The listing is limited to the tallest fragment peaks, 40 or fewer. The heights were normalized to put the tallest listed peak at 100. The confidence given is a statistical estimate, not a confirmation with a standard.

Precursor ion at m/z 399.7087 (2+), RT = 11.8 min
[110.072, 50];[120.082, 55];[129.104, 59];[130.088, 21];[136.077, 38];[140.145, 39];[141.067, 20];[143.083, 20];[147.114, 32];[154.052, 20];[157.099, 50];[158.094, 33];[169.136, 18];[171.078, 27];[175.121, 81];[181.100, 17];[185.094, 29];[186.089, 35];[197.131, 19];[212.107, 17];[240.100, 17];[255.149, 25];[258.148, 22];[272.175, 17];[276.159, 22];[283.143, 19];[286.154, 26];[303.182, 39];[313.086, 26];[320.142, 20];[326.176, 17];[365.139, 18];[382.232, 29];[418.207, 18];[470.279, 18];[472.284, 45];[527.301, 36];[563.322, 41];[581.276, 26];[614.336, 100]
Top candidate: SPSGPTPR (confidence 98%)
Modifications: none | Monoisotopic mass: 797.4032 Da | Explained intensity: 31% | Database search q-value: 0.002 | Observed mass: 797.403 Da | Stretches of unproven order: S1-P2, P5-T6
Interpreted peaks:
[110.072, 50] "?";[120.082, 55] "?";[129.104, 59] "?";[130.088, 21] "?";[136.077, 38] "?";[140.145, 39] "?";[141.067, 20] "?";[143.083, 20] "?";[147.114, 32] "?";[154.052, 20] "?";[157.099, 50] "a2";[158.094, 33] "y1-NH3";[169.136, 18] "?";[171.078, 27] "?";[175.121, 81] "y1";[181.100, 17] "?";[185.094, 29] "b2";[186.089, 35] "?";[197.131, 19] "?";[212.107, 17] "?";[240.100, 17] "?";[255.149, 25] "y2-NH3";[258.148, 22] "?";[272.175, 17] "y2";[276.159, 22] "?";[283.143, 19] "?";[286.154, 26] "?";[303.182, 39] "?";[313.086, 26] "?";[320.142, 20] "?";[326.176, 17] "?";[365.139, 18] "?";[382.232, 29] "?";[418.207, 18] "?";[470.279, 18] "y4";[472.284, 45] "?";[527.301, 36] "y5";[563.322, 41] "?";[581.276, 26] "?";[614.336, 100] "y6"

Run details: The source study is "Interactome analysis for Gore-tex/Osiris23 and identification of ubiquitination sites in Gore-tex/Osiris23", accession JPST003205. The sample derives from Drosophila melanogaster. Recorded for this sample: strain: Schneider 2 (S2) cells; material: cultured cells; medium: Sf-900II serum-free medium. The sample was digested using trypsin.